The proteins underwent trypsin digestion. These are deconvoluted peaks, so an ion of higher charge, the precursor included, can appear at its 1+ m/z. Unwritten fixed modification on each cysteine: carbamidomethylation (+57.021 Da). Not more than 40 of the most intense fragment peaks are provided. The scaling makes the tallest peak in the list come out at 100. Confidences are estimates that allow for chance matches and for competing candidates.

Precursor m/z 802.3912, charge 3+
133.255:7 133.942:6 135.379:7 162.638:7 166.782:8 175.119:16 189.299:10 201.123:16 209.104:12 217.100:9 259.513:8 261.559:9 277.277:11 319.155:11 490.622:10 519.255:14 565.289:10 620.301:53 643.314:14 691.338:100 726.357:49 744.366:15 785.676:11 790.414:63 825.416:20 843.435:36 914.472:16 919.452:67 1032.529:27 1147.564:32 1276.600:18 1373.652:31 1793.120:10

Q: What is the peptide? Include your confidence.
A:
  HASLYATVANTEDLEVATTQDR, probability 99%

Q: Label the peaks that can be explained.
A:
175.119: y1
519.255: y4
620.301: y5
691.338: y6
790.414: y7
919.452: y8
1032.529: y9
1147.564: y10
1276.600: y11
209.104: b2
643.314: b6
744.366: b7
843.435: b8
914.472: b9
565.289: b11^2
1373.652: b13
726.357: b7-18
825.416: b8-18
201.123: internal-SL

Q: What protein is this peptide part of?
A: ATP-dependent RNA helicase SUV3 homolog, mitochondrial (LOC113507685, A0A7E5WZT4, Trichoplusia ni), residues 252 to 273.

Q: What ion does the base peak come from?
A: m/z 691.338 = y6; the last 6 residues (ATTQDR), charge 1+.

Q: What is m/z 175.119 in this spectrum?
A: m/z: 175.119 | Ion: y1 | Description: the last residue (R), charge 1+